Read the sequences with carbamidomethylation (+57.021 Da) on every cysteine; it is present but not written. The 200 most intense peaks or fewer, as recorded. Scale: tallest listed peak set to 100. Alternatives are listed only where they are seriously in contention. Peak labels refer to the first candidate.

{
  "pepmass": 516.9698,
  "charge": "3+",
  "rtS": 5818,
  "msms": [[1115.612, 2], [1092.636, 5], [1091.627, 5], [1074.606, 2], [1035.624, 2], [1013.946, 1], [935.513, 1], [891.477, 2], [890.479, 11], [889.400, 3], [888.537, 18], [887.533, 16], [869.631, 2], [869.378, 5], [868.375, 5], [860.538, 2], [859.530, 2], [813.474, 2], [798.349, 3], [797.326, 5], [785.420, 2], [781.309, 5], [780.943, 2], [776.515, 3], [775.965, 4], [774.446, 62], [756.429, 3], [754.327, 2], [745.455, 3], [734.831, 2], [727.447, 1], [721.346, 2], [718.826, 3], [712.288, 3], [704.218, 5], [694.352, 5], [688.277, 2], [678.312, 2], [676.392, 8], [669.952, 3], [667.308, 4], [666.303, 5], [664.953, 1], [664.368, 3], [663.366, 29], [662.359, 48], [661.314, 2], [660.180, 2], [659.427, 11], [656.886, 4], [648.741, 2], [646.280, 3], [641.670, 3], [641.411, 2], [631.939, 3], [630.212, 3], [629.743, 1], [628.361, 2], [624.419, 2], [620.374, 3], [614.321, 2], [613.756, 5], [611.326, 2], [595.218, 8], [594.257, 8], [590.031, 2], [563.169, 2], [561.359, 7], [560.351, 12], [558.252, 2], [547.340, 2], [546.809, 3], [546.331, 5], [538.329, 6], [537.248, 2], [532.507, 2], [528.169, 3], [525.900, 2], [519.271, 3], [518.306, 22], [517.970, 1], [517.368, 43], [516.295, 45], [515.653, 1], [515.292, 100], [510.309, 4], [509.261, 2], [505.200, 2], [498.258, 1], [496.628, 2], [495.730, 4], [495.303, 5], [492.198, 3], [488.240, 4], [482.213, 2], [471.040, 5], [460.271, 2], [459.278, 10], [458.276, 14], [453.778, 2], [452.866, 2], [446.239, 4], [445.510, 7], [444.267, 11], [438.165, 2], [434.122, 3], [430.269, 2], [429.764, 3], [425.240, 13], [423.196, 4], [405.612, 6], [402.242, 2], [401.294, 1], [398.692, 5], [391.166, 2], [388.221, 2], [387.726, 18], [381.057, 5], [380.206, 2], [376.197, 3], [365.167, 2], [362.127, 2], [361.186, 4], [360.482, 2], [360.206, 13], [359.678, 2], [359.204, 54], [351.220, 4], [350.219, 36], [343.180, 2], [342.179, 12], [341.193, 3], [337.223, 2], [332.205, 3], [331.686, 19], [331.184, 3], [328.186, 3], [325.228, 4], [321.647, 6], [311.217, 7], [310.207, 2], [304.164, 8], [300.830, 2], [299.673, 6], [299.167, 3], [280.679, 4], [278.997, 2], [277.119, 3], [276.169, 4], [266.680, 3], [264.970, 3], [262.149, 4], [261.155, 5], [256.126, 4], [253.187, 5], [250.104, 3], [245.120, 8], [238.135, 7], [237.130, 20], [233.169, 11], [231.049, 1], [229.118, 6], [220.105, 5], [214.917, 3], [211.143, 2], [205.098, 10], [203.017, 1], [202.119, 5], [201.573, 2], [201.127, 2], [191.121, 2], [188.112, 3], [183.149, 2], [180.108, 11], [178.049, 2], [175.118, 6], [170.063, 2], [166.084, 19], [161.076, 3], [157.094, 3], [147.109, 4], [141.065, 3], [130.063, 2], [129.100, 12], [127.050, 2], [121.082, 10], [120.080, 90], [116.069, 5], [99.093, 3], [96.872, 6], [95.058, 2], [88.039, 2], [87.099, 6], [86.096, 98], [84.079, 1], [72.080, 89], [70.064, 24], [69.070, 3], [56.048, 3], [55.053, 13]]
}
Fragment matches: y5 515.292 | imm. L/I 86.096 | imm. F 120.080 | imm. V 72.080 | b7 774.446 | y3 359.204 | y6 662.359 | y5 13C 516.295 | b3 350.219 | y6 13C 663.366 | imm. P 70.064 | b2 237.130 | y6^2 331.686 | b7^2 387.726 | b8 13C 888.537 | b8 887.533 | y4 458.276 | y3 13C 360.206 | int PLVD 425.240 | b5 560.351 | y3-NH3 342.179 | y3^2 180.108 | b8^2 444.267 | b6 659.427 | y8 890.479 | imm. F 13C 121.082 | int FG 205.098 | y2-NH3 245.120 | int FGV 304.164 | b5 13C 561.359 | b2 13C 238.135 | int DI 229.118 | imm. L/I 13C 87.099 | y1 175.118 | b10 13C 1092.636 | b10 1091.627 | y12^2 656.886 | b3 13C 351.220 | b5^2 280.679 | y2 262.149 | y3-H2O 341.193 | y6 13C2 664.368 | int LVD 328.186 | b3-H2O 332.205 | b7-H2O 756.429 | y7^2 388.221 | y3-NH3 13C 343.180 | y8 13C 891.477 | imm. D 88.039 | int IP 211.143 | int IP-CO 183.149 | b6-H2O 641.411 | y5-NH3 498.258
Interpretation: VHIPLVDIFGVPSR 0.99
Mods: none
Chemical formula: C73H117N19O18
Explained intensity: 64%
Backbone bonds with an ion: 11 of 13
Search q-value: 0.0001
Source protein: Flavin-nucleotide-binding protein (HFX_2536, I3R7K7)
Residues: 110-123
Precursor neutral mass: 1547.888 Da

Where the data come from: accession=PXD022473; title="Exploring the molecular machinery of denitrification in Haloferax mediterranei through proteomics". The sample derives from Haloferax mediterranei ATCC 33500. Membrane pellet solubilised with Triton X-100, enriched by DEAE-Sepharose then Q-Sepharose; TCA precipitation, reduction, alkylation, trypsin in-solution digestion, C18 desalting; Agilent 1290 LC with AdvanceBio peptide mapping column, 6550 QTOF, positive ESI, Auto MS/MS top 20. Recorded for this sample: strain: R-4 (ATCC 33500); material: membrane fraction (detergent micelles); genotype: wild type; treatment: anaerobic with 50 mM nitrate (denitrifying); time: 6 days anaerobic incubation; medium: 20% salt water with 0.5% yeast extract; extract: Triton X-100 solubilised membrane proteins; method: reversed-phase peptide LC, positive ESI QTOF, Auto MS/MS. Proteins were digested with trypsin. Note that fragmentation was by CID.